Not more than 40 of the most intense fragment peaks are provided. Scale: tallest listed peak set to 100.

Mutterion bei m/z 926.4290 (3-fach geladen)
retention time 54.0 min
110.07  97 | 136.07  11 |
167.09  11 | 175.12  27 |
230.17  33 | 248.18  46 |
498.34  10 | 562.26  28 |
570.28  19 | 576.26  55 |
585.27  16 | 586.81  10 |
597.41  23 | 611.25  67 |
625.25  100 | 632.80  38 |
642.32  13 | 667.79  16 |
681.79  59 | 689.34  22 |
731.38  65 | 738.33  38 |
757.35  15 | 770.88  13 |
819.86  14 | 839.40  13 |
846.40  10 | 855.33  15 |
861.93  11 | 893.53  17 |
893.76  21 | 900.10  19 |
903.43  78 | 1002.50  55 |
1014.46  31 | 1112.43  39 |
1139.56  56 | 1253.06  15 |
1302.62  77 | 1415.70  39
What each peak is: y1+ at 175.12, y5+ at 731.38, y6+ at 846.40, y7+ at 903.43, y8+ at 1002.50, y9+ at 1139.56, y9++ at 570.28, y10+ at 1302.62, y11+ at 1415.70, y14++ at 861.93, b5+ at 855.33, b8+ at 1112.43, b9++ at 625.25, b10++ at 681.79, b11++ at 738.33, b12++ at 819.86, b5-H3PO4+ at 757.35, b8-H3PO4+ at 1014.46, b9-H3PO4++ at 576.26, b10-H3PO4++ at 632.80, b11-H3PO4++ at 689.34, b12-H3PO4++ at 770.88, b13-H3PO4++ at 839.40, parent-H3PO4+++ at 893.76, imm H at 110.07, imm Y at 136.07, whole tag at 230.17
Candidate: [TMT6plex]-S[Phospho]VEDDAEGHLIYHVGDWLQER - confident, 99%
Modifications: a TMT 6/10/11-plex tag on the N-terminus and phosphorylation on S1
Calculated monoisotopic mass: 2776.2697 Da
Bond coverage: 12 of 20
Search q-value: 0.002
Taxon: Homo sapiens
Observed mass: 2776.265 Da

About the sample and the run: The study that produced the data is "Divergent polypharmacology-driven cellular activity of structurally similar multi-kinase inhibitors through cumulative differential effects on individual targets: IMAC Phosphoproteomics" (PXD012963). The specimen is from Homo sapiens. The study compares two structurally related multi-kinase inhibitors, foretinib and cabozantinib, in lung cancer cells to explain their different anticancer activity. This dataset holds IMAC phosphoproteomics of H1155 cells treated with either drug or DMSO in duplicate, with all six samples combined in one TMT 6-plex pool and split into fractions. Experimental condition: strain: NCI-H1155; material: cells; health: lung cancer cell line; dose: 1 µM; time: 3 h; extract: IMAC phosphopeptide enrichment; tmt channels: DMSO vehicle, foretinib, cabozantinib (duplicates each). Proteins were cut into peptides with trypsin. The data come from Q Exactive.